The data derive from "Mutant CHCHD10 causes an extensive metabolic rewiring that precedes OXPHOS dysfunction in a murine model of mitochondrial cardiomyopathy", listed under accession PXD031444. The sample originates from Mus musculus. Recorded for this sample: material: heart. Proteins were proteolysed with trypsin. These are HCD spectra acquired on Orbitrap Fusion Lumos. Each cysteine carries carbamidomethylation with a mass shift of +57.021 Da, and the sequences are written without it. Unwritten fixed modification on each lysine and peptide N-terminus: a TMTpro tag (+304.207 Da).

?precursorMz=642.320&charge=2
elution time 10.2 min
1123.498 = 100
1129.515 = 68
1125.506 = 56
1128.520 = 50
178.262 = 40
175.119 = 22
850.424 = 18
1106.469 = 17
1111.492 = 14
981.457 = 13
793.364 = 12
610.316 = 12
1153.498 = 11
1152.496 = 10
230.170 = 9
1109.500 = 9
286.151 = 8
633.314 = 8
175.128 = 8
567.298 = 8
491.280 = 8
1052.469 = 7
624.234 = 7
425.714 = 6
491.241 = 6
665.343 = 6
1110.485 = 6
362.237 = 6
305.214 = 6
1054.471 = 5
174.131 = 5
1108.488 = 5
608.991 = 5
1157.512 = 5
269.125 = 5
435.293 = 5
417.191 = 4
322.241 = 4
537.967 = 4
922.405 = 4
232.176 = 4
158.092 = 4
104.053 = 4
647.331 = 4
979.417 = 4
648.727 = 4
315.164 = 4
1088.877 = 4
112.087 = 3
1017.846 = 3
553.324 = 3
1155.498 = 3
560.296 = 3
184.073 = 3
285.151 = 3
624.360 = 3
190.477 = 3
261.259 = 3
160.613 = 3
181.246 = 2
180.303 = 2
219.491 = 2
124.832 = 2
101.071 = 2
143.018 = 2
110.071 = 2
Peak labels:
* 175.119 = y1 +R
* 491.241 = y4 +GMQ
* 793.364 = y7 +SSQ
* 922.405 = y8 +E
* 362.237 = b1 +G
* 491.280 = b2 +E
* 665.343 = b4 +SS
* 850.424 = b6 +QG
* 981.457 = b7 +M
* 158.092 = y1-NH3
* 286.151 = y2-NH3
* 417.191 = y3-NH3
* 560.296 = b3-H2O
* 647.331 = b4-H2O
* 633.314 = precursor-H2O++
* 101.071 = immonium Q
* 104.053 = immonium M
* 112.087 = immonium R-NH3
* 305.214 = cleaved tag
Peptide: GESSQGMQR
Estimated probability: 99%
Modifications: only the fixed ones | Monoisotopic mass: 1282.6260 Da | Share of listed intensity explained: 21% | Cleavages seen: 7 of 8 | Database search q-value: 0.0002 | Organism: Mus musculus